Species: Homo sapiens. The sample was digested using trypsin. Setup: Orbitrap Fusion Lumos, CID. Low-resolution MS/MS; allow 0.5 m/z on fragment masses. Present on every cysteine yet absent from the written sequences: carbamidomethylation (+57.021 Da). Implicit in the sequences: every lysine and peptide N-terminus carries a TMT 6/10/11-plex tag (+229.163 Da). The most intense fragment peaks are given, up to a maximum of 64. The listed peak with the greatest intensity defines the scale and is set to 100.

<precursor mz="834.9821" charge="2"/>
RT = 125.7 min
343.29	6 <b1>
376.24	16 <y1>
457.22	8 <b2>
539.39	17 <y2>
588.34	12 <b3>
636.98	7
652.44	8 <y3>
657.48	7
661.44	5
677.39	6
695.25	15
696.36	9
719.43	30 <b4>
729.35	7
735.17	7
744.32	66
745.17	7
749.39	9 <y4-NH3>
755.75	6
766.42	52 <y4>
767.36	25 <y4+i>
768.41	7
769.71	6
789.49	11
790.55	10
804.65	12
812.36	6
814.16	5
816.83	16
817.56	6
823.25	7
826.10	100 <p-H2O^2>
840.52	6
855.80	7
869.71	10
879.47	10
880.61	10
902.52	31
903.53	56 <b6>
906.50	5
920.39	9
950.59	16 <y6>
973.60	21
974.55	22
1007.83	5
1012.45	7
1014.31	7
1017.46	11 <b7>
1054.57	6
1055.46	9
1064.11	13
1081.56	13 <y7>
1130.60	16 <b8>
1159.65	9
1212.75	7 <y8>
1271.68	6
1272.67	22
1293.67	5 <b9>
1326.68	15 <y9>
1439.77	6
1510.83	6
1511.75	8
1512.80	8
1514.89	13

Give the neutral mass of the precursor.
1667.950 Da, calculated as (m/z − 1.00728) × 2.

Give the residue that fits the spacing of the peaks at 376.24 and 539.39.
The peaks are 163.15 apart, matching tyrosine (Y) with residue mass 163.06.

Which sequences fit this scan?
  INMMLANLYK (confidence 95%)

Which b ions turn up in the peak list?
b1, b2, b3, b4, b6, b7, b8 and b9.

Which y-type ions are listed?
y1, y2, y3, y4, y6, y7, y8 and y9.

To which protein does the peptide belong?
Anaphase-promoting complex subunit 7 (ANAPC7, Q9UJX3), residues 137 to 146.

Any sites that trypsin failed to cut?
No, none.